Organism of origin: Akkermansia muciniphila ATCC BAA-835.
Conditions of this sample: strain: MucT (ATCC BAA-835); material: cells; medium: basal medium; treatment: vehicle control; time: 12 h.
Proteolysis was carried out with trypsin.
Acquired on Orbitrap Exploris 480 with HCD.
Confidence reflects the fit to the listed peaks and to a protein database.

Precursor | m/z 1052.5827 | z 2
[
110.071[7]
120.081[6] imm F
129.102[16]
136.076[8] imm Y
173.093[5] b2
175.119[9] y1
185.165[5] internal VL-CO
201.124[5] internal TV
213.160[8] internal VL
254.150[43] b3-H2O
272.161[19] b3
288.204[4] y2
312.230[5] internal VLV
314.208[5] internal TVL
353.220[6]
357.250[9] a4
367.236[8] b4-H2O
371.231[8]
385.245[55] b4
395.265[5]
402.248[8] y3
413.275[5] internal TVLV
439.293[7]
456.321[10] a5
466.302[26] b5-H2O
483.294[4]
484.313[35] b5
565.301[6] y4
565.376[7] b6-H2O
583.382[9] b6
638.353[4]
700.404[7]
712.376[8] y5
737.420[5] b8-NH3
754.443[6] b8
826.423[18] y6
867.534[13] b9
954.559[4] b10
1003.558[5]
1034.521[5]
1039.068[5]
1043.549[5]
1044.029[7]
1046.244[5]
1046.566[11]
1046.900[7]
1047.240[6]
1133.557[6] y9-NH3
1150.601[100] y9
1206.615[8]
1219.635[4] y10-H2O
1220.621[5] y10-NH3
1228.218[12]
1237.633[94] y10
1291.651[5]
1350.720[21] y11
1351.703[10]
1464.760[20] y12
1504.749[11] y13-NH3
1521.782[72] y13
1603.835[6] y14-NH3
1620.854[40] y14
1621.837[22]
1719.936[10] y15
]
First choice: ATVLVVGNLSPNINFYNLR (prob. 0.99)
Mods: none; Elemental formula: C96H154N26O27; Backbone bonds with an ion: 15 of 18; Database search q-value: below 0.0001; Protein match: Alpha amylase catalytic region (Amuc_1637, B2UM13); Protein positions: 496-514; Taxon: Akkermansia muciniphila; Measured neutral mass: 2103.151 Da; Residues the ladder does not order: A1-T2, P11-I13